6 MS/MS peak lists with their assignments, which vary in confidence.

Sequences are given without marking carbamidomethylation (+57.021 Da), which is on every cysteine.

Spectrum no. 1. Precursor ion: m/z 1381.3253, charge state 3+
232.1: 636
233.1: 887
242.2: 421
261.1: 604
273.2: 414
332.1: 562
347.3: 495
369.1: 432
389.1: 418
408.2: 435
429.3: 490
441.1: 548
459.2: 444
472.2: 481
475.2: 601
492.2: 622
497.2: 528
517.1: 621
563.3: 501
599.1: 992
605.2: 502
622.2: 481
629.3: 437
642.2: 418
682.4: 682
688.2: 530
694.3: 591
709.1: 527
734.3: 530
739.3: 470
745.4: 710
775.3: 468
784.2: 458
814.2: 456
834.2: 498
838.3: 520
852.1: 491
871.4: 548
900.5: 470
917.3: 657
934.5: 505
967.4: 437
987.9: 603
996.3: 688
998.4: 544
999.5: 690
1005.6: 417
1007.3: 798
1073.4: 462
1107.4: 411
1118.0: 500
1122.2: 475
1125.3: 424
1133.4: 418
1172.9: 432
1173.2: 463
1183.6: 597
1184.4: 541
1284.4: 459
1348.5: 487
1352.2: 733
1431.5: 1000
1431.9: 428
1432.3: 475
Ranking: {"LAGFLQDNATQGVFTGNSDTQTIAFLFTGQGSQYAEMGR": "90%"}
Error: +1.3 ppm
Species: Trichodesmium erythraeum
Residues whose order the peaks leave open: L1-G3, L5-D7, N8-L26, G29-Q30, G31-Y34, E36-M37, G38-R39
Matched peaks: 232.1 y2, 242.2 b3, 389.1 b4, 492.2 y4, 563.3 y5, 745.4 b7, 998.4 y9, 1183.6 y11, 1184.4 y11 isotope, 1284.4 y12, 1431.5 y13

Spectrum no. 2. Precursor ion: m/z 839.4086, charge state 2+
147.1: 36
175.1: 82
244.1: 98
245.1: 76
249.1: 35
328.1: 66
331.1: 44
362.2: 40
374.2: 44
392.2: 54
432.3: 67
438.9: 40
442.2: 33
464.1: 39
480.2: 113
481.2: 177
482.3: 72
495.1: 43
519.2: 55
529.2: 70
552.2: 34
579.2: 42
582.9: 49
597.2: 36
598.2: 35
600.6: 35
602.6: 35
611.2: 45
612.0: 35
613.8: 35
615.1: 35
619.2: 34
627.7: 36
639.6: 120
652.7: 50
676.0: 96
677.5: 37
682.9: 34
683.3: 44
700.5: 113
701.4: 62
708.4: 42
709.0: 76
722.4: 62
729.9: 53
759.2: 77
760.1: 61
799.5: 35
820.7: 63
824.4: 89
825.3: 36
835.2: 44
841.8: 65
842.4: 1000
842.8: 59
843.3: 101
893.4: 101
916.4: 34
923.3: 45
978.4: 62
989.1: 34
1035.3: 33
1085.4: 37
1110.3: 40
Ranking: unassigned

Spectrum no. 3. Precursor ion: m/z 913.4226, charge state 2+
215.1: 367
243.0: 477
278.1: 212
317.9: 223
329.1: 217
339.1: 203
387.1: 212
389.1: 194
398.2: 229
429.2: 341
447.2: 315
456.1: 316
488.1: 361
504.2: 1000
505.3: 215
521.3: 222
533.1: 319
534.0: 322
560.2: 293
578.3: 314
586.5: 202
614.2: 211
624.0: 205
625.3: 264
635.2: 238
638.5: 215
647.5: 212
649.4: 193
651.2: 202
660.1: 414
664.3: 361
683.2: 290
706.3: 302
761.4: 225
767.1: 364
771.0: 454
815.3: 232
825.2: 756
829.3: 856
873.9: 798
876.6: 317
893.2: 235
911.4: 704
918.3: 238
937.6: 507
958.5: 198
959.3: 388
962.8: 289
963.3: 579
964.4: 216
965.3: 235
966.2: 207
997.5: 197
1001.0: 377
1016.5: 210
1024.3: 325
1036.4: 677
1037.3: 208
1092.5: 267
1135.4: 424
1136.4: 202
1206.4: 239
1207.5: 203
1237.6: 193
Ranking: {"ELLTYAVAGDECPEMK": "98%"}
Error: +1.8 ppm
Species: Trichodesmium erythraeum
Residues whose order the peaks leave open: E1-L2, L3-Y5, G9-E11, P13-E14, M15-K16
Matched peaks: 215.1 a2, 243.0 b2, 278.1 y2, 389.1 y3-H2O, 429.2 a4, 504.2 y4, 505.3 y4 isotope, 664.3 y5, 965.3 y8, 1036.4 y9, 1037.3 y9 isotope, 1135.4 y10, 1136.4 y10 isotope, 1206.4 y11, 1207.5 y11 isotope

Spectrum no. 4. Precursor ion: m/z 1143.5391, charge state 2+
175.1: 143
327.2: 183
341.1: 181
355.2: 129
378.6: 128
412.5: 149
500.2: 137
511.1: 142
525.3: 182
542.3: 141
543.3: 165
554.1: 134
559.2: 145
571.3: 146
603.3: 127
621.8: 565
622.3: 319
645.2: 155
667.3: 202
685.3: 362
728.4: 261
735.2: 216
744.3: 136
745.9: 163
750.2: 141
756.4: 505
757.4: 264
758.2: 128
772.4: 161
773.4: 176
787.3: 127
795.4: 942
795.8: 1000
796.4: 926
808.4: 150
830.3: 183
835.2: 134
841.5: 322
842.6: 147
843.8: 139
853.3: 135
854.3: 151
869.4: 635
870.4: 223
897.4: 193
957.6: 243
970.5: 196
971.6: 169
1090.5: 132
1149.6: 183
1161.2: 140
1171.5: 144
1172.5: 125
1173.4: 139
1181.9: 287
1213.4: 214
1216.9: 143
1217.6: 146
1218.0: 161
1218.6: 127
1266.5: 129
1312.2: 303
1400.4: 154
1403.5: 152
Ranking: none found

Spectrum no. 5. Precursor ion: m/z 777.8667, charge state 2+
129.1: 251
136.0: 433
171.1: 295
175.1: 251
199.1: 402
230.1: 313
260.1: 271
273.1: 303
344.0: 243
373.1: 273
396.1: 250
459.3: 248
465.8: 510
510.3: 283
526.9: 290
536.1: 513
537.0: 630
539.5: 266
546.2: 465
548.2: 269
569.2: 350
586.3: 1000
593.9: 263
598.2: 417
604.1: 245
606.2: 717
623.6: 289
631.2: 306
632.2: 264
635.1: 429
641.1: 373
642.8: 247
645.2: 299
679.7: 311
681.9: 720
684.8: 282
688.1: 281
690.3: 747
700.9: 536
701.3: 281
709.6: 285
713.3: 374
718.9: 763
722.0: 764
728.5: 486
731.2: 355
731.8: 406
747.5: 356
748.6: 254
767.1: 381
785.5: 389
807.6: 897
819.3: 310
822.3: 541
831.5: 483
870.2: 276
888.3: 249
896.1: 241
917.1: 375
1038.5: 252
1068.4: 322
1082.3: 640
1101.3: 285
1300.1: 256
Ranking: no confident match

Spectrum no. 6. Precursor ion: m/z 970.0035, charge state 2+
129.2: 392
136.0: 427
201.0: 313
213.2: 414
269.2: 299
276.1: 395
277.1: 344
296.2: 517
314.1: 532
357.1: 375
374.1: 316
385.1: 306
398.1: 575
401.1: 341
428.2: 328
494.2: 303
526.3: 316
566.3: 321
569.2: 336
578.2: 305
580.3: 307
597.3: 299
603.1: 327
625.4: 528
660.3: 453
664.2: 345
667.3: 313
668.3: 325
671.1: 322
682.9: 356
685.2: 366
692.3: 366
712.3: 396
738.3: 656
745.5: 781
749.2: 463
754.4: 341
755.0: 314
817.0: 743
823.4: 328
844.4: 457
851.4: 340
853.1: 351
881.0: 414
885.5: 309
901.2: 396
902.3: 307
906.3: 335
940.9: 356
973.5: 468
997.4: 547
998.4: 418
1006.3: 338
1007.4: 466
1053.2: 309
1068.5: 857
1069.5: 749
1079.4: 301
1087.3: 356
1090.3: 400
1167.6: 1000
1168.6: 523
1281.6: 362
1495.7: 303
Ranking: {"AGTDALENPPLTVDDLLGK": "55%"}
Matched peaks: 129.2 b2, 398.1 b5-H2O, 660.3 y6, 754.4 b8-H2O, 973.5 y9, 1079.4 b11, 1167.6 y11, 1168.6 y11 isotope, 1281.6 y12

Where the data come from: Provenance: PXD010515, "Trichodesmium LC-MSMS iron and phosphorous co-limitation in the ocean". Derived from Trichodesmium erythraeum IMS101. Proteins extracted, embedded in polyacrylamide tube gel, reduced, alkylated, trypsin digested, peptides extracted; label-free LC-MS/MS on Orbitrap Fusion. Recorded for this sample: strain: IMS101. enzyme=trypsin. Tandem mass spectra were obtained on Orbitrap Fusion. Low-resolution MS/MS; allow 0.5 m/z on fragment masses.